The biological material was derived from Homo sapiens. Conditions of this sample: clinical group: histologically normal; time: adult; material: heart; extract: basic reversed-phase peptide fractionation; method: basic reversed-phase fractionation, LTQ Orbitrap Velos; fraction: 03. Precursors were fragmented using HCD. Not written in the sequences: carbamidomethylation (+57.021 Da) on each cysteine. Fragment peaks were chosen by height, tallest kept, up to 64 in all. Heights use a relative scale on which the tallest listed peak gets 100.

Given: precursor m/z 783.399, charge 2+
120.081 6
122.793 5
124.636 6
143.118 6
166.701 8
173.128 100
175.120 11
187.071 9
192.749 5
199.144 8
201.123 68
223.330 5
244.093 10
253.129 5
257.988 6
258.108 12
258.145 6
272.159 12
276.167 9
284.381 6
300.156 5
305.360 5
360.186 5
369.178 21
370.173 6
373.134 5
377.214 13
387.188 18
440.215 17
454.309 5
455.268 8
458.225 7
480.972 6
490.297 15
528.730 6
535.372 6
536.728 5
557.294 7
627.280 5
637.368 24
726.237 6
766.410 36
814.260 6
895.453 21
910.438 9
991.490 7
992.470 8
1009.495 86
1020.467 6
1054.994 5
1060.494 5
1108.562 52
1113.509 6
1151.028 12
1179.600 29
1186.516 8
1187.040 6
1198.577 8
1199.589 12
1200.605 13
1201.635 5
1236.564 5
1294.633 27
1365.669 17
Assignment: SLADAVNQ[Deamidated]EFLTTR - 0.98
Monoisotopic mass: 1564.7733 Da | Bond coverage: 12 of 13 | Order taken from the database: S1-L2
Ion assignments: 175.120 [y1] | 276.167 [y2] | 377.214 [y3] | 490.297 [y4] | 637.368 [y5] | 766.410 [y6] | 895.453 [y7] | 1009.495 [y8] | 1108.562 [y9] | 1179.600 [y10] | 1294.633 [y11] | 1365.669 [y12] | 201.123 [b2] | 272.159 [b3] | 387.188 [b4] | 458.225 [b5] | 557.294 [b6] | 360.186 [y3-NH3] | 991.490 [y8-H2O] | 992.470 [y8-NH3] | 369.178 [b4-H2O] | 440.215 [b5-H2O] | 173.128 [a2] | 187.071 [internal AD] | 244.093 [internal NQ[Deamidated]] | 258.108 [internal ADA] | 300.156 [internal LAD] | 373.134 [internal NQ[Deamidated]E] | 120.081 [immonium F]